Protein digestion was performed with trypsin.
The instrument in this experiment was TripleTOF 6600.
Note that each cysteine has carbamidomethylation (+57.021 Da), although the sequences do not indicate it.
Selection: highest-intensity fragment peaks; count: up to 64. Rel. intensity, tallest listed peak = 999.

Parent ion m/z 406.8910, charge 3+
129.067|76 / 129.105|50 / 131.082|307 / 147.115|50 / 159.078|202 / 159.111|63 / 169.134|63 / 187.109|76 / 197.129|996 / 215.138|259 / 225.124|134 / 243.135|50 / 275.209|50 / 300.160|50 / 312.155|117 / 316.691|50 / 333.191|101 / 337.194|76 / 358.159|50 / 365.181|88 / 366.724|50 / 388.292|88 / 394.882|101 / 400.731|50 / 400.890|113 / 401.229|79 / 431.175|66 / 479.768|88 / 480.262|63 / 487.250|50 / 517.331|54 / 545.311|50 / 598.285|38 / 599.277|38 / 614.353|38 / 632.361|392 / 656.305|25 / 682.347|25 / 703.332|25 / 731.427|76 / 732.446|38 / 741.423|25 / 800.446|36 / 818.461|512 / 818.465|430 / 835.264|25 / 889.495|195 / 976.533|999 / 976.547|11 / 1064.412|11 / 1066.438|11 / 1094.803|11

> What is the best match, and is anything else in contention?
EISASVDELKK
Reliability: 99%

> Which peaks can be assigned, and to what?
131.082 int(SA-CO)
147.115 y1+
159.078 int(SA)
187.109 int(SV)
215.138 a2+
225.124 b2-H2O+
243.135 b2+
275.209 y2+
312.155 b3-H2O+
358.159 int(DEL)
388.292 y3+
400.731 y7-H2O++
400.890 precursor-H2O+++
401.229 y7-NH3++
431.175 int(SVDE)
479.768 y9-H2O++
480.262 y9-NH3++
517.331 y4+
545.311 y10++
614.353 y5-H2O+
632.361 y5+
731.427 y6+
800.446 y7-H2O+
818.461 y7+
889.495 y8+
976.533 y9+

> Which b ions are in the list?
b2.

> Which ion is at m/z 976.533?
m/z 976.533 is assigned as y9+, that is, the last 9 residues (SASVDELKK), charge 1+.

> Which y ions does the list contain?
y1, y2, y3, y4, y5, y6, y7, y8, y9 and y10.